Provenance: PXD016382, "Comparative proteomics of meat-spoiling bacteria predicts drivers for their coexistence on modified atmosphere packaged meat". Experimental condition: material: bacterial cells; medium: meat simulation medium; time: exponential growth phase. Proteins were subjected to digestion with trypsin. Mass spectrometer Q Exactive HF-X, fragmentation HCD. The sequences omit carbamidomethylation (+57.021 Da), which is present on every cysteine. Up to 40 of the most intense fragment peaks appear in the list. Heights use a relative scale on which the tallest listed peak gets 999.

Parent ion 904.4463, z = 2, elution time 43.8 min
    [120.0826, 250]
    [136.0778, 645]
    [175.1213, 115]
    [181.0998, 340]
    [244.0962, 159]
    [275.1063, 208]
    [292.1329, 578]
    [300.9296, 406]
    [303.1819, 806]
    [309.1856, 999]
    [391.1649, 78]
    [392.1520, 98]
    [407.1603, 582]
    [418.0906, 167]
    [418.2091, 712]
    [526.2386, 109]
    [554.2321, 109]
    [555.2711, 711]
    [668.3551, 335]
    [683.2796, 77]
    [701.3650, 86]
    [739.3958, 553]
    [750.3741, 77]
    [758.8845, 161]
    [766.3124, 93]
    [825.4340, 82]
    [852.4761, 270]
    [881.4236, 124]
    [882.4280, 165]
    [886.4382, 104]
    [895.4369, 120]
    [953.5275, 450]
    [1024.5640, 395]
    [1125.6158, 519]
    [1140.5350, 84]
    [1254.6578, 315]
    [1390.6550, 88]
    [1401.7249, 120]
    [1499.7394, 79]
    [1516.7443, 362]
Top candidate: YQDFETATLAIHN(deam)GAR 0.99
Modified residues: deamidation on N13 | Chemical formula: C79H118N22O27 | Monoisotopic mass: 1806.8537 Da | Precursor error: +13.5 ppm | Bond coverage: 13 of 15 | Order not fixed by the main ion series: Y1-Q2, G14-A15
Explained peaks: F immonium 120.0826 | Y immonium 136.0778 | y1 175.1213 | internal QD 244.0962 | b2-NH3 275.1063 | b2 292.1329 | y3 303.1819 | internal QDF 391.1649 | internal DFE 392.1520 | b3 407.1603 | y4 418.2091 | a4 526.2386 | b4 554.2321 | y5 555.2711 | y6 668.3551 | b5 683.2796 | y13++ 701.3650 | y7 739.3958 | y14-NH3++ 750.3741 | y14++ 758.8845 | b6-H2O 766.3124 | y8 852.4761 | prec-H2O++ 895.4369 | y9 953.5275 | y10 1024.5640 | y11 1125.6158 | b10 1140.5350 | y12 1254.6578 | y13 1401.7249 | y14-NH3 1499.7394 | y14 1516.7443